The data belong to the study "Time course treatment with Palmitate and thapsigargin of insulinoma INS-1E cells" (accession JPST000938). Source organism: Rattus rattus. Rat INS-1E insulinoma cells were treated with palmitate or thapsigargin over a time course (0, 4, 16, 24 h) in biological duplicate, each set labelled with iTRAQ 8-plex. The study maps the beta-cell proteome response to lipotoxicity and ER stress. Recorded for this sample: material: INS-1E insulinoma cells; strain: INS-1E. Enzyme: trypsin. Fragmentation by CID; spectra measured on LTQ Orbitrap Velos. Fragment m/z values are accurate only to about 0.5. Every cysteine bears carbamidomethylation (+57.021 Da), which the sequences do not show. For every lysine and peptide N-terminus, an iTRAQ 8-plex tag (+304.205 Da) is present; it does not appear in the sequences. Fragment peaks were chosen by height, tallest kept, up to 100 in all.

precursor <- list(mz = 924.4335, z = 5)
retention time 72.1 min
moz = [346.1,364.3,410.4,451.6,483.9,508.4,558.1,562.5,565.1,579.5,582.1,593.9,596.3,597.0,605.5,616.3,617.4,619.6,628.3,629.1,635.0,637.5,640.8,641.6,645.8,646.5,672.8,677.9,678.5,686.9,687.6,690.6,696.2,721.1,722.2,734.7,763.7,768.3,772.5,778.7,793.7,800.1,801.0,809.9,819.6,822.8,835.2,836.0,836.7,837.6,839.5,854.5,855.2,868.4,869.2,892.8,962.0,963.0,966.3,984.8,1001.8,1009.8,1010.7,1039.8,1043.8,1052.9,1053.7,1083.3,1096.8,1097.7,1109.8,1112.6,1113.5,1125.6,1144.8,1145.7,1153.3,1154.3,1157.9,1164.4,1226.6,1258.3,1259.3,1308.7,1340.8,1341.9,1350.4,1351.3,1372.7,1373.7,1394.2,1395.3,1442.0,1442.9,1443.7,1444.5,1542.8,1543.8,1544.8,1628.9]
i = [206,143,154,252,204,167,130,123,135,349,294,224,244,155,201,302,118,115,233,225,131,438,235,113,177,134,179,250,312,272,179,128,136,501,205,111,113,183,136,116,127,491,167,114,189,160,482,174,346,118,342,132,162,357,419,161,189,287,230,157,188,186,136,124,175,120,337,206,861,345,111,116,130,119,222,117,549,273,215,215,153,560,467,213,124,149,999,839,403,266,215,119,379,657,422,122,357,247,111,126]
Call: RSAAEM(+15.99)YGSVPEHPSPSPLLSSSFDLDYDFQRDYYDR [99%]
Chemical formula: C197[13C]7H297N52[15N]O68S; Precursor mass error: -0.6 ppm; Bond coverage: 16 of 36; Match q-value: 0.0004; Source protein: Heterogeneous nuclear ribonucleoprotein C, isoform CRA_a (Hnrnpc, A6KEG3); Location: 99-135; Stretches of unproven order: R1-A4, Y7-G8, P11-E12, P14-S15, P16-S17, P18-L19, S21-D25, L26-D27, Y28-F30, Q31-D33, Y34-R37
Ions assigned:
410.4: b5^2
483.9: b6^2
508.4: y7^2
593.9: b8^2
616.3: y4
617.4: y4+i
637.5: b9^2
686.9: b10^2
690.6: b4
721.1: y10^2
800.1: b12^2
819.6: b5
835.2: y12^2
868.4: b13^2 or y21^3
962.0: y24^3
966.3: b6 or y14^2
1096.8: y17^2
1112.6: b7-NH3
1153.3: y18^2
1258.3: y20^2
1350.4: y22^2
1372.7: b10
1373.7: b10+i
1442.0: y24^2